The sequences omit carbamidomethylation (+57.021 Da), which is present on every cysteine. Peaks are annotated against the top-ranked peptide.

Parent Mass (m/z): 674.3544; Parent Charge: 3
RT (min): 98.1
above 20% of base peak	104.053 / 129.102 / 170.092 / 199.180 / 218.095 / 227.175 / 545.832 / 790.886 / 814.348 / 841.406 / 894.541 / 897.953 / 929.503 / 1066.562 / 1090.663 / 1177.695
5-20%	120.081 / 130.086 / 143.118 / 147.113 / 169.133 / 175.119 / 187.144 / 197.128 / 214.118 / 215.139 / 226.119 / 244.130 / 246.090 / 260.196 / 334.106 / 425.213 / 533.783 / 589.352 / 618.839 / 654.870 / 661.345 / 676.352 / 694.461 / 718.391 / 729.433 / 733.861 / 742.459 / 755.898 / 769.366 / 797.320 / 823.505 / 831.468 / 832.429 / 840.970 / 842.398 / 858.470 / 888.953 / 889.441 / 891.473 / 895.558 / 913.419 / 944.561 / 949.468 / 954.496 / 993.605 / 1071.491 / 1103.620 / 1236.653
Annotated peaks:
* 175.119 = y1
* 187.144 = internal LT-CO
* 197.128 = internal LT-H2O
* 199.180 = a2
* 215.139 = internal LT
* 227.175 = b2
* 533.783 = y10^2
* 618.839 = y12^2
* 676.352 = y13^2
* 729.433 = y7
* 733.861 = y14^2
* 790.886 = y15^2
* 841.406 = y16^2
* 858.470 = y8
* 888.953 = y17-H2O^2
* 889.441 = y17-NH3^2
* 897.953 = y17^2
* 929.503 = y9
* 954.496 = y18^2
* 1066.562 = y10
* 1236.653 = y12
Peptide: ILLTNDDGIHAEGLAALER (0.90)
PTMs: none | Calculated mass: 2020.0589 Da | Bonds covered: 12 of 18 | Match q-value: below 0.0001 | Precursor neutral mass: 2020.041 Da

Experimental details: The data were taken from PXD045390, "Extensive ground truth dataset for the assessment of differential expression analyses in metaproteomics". Digestion was done with trypsin. Fragmentation was carried out by HCD, with Orbitrap Exploris 480 as the instrument.